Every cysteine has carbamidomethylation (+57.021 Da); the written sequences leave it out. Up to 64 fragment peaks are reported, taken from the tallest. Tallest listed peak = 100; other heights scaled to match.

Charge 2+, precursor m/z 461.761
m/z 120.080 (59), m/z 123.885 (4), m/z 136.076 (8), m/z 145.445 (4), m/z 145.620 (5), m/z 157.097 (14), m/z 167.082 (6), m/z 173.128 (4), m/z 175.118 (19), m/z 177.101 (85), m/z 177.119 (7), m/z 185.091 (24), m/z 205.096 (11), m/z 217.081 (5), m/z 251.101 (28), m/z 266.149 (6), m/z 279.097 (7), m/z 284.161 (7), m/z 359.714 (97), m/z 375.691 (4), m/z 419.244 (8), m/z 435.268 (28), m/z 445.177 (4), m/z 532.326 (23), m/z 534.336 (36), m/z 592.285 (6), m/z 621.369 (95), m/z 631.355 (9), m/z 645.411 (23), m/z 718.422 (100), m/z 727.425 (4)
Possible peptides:
1) GFPSVFIR	98%
Calculated monoisotopic mass: 921.5072 Da | Matched intensity: 79% | Protein match: Monensin-resistant homolog 2 (mon-2, Q19338) | Location: 258-265 | Precursor neutral mass: 921.507 Da | Order not fixed by the main ion series: G1-F2, F6-I7
Fragment assignments: y6 = 718.422; y6^2 = 359.714; y5 = 621.369; a2 = 177.101; immonium F = 120.080; y4 = 534.336; y3 = 435.268; int PS = 185.091; y1 = 175.118; int PS-28 = 157.097; b2 = 205.096; int PSV = 284.161; int PS-18 = 167.082; int PSV-18 = 266.149

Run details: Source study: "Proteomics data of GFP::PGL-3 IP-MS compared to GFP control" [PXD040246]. The sample under study is from Caenorhabditis elegans. Enzymatic digestion was performed using trypsin. Mass spectrometer: Orbitrap Exploris 480. Fragmentation method: HCD.